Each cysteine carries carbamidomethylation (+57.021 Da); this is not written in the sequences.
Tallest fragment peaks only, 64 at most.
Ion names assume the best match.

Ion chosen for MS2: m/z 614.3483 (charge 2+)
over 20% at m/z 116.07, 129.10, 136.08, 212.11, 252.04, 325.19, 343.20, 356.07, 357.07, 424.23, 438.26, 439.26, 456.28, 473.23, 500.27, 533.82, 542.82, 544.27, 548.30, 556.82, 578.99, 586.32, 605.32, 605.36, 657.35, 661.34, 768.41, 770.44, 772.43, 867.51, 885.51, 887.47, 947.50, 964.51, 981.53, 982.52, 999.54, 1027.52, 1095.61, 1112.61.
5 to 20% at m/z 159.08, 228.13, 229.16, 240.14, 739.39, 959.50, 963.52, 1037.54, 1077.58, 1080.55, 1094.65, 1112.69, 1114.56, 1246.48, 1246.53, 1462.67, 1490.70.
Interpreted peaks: y1 (116.07), y2 (229.16), y7 (772.43), b3 (343.20), b4 (456.28), b8 (885.51), b9 (999.54), b10 (1112.61), b10 2+ (556.82), b2-H2O (212.11), b3-H2O (325.19), b4-NH3 (439.26), b7-H2O (739.39), b8-H2O (867.51), b9-H2O (981.53), b9-NH3 (982.52), b10-NH3 (1095.61), b10-NH3 2+ (548.30), internal NI (228.13), internal TEKN (473.23)
Sequence: QTIIATEKNIP (prob. 95%)
Molecular formula: C54H94N14O18; Calculated monoisotopic mass: 1226.6871 Da; Precursor error: -4.1 ppm; Backbone bonds with an ion: 5 of 10; Measured neutral mass: 1226.682 Da; Residues the ladder does not order: Q1-I3, A5-K8

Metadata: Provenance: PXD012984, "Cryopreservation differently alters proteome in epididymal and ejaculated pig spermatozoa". This one is from Sus scrofa domesticus. The sample: material: spermatozoa. The protein sample was treated with trypsin for digestion. Instrument used: TripleTOF 5600.